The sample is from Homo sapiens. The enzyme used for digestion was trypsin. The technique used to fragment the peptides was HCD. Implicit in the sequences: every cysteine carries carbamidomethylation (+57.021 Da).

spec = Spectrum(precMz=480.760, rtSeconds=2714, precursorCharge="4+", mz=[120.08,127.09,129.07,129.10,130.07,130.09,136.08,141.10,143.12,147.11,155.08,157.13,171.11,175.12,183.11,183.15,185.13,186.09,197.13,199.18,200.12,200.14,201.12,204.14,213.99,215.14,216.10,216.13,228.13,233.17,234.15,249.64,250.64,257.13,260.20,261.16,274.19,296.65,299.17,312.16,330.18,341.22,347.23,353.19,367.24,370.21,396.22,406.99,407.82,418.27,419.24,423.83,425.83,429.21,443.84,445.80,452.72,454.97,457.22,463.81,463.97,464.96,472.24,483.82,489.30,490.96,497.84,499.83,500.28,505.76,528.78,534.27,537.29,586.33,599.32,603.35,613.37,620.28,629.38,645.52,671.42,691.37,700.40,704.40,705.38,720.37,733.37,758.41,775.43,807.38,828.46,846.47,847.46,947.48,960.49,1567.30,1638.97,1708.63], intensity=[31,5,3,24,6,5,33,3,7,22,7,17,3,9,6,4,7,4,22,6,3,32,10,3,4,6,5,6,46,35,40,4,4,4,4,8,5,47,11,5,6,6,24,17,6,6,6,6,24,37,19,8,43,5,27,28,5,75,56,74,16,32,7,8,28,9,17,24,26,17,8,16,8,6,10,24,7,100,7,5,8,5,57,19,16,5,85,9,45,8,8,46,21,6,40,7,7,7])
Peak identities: 147.11 (y1 +K), 234.15 (y2 +S), 347.23 (y3 +I), 418.27 (y4 +A), 489.30 (y5 +A), 603.35 (y6 +N), 704.40 (y7 +T), 775.43 (y8 +A), 846.47 (y9 +A), 457.22 (b4), 620.28 (b5 +Y), 733.37 (b6 +L), 960.49 (b8 +LN), 537.29 (b9²⁺ +L), 129.10 (y1-H2O), 130.09 (y1-NH3), 216.13 (y2-H2O), 201.12 (y4-NH3²⁺), 586.33 (y6-NH3), 828.46 (y9-H2O), 472.24 (b8-NH3²⁺), 528.78 (b9-NH3²⁺), 599.32 (b11-H2O²⁺), 257.13 (int NAA), 299.17 (int NLA), 341.22 (int LLN), 370.21 (int NLAA), 136.08 (imm(Y))
Proposed sequence: ARNDYLLNLAATNAAISK selected as M+1 (80%)